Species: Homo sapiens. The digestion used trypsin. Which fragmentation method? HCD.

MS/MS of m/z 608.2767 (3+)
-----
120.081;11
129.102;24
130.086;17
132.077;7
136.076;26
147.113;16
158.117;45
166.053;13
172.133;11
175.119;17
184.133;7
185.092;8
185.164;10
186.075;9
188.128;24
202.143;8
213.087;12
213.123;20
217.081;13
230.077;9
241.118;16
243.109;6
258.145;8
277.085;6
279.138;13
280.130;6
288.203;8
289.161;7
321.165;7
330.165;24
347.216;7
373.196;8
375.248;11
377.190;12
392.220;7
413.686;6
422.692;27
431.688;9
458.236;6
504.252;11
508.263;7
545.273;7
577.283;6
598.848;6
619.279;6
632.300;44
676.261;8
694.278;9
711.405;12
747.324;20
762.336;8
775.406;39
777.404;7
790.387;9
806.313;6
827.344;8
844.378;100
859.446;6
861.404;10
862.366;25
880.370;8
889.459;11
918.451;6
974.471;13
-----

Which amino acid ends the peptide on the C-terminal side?
It is arginine (R).

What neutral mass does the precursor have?
1821.808 Da, the result of (m/z minus 1.00728) times 3.

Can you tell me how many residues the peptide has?
The peptide has 17 residues.

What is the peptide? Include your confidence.
(ac)-TDYNASVSVPDSSGPER (confidence 90%)

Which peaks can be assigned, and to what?
175.119 y1 | 458.236 y4 | 545.273 y5 | 632.300 y6 | 747.324 y7 | 844.378 y8 | 422.692 y8++ | 694.278 b6 | 880.370 b8 | 827.344 y8-NH3 | 413.686 y8-H2O++ | 676.261 b6-H2O | 862.366 b8-H2O | 258.145 internal-ASV | 136.076 Imm-Y